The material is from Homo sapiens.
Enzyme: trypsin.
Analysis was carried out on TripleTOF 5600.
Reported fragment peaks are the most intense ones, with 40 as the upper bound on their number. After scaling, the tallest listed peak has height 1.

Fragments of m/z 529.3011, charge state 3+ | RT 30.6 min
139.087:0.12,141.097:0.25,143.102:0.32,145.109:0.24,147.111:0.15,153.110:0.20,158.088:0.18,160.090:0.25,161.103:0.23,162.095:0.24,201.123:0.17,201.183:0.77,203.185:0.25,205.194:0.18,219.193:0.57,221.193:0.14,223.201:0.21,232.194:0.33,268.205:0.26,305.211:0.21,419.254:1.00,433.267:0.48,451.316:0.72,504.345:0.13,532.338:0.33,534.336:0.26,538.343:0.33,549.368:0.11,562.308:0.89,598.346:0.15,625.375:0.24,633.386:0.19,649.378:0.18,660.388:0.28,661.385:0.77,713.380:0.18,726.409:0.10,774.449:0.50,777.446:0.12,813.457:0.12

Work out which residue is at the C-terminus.
Lysine, written K.

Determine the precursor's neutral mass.
1584.881 Da = 3 × (m/z − 1.00728).

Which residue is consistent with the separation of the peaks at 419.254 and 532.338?
The separation is 113.084, consistent with leucine or isoleucine (L/I) at residue mass 113.084.

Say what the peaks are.
y1+ = 451.316 | y2+ = 598.346 | y3+ = 713.380 | b1+ = 419.254 | b2+ = 532.338 | b3+ = 660.388 | b4+ = 774.449 | y3-CH4SO+ = 649.378 | a2+ = 504.345 | whole tag = 305.211

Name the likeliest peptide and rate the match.
(itraq8)-NLQNVDM(ox)K(itraq8) (prob. 0.99)

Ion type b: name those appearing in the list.
b1, b2, b3 and b4.

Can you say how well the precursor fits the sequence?
m/z (calc) = 529.2991; error = +3.8 ppm.

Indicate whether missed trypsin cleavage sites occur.
Missed cleavages: none.